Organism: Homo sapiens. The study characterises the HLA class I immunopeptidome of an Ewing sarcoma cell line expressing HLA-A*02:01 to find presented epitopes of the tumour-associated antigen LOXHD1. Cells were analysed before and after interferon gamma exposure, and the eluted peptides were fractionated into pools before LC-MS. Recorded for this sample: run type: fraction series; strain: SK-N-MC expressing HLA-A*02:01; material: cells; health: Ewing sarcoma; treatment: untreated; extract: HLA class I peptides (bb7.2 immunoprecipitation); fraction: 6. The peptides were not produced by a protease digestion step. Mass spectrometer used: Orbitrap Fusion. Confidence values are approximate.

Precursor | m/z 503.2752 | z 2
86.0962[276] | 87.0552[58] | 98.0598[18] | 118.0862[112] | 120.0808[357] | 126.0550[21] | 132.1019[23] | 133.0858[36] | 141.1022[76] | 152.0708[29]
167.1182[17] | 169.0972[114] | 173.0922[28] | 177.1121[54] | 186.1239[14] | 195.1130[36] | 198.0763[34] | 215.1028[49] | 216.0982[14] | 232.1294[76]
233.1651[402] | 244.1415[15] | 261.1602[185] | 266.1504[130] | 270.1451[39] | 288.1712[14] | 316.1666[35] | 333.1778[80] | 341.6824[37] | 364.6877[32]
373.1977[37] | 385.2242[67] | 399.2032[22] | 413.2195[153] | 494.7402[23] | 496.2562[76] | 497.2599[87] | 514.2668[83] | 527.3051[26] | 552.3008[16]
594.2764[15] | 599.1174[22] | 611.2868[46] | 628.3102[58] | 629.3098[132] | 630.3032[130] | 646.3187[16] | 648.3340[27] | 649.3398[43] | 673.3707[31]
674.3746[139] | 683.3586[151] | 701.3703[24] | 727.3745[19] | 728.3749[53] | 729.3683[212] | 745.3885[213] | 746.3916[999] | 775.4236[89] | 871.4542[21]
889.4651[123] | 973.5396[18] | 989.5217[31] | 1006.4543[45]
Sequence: FIPPAFTNV [0.99]
Chemical formula: C50H72N10O12
Precursor mass error: +2.7 ppm
Bonds covered: 5 of 8
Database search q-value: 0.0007
Taxon: Homo sapiens
Precursor neutral mass: 1004.536 Da
Residues the ladder does not order: F1-I2, P4-F6
Annotation: {"86.10": "immonium L/I", "87.06": "immonium N", "118.09": "y1", "120.08": "immonium F", "215.10": "y2-NH3", "232.13": "y2", "233.17": "a2", "261.16": "b2", "266.15": "internal PPA", "316.17": "internal PAF", "333.18": "y3", "413.22": "internal PPAF", "514.27": "internal PPAFT", "628.31": "internal PPAFTN", "648.33": "y6", "673.37": "b6", "727.37": "y7-H2O", "745.39": "y7"}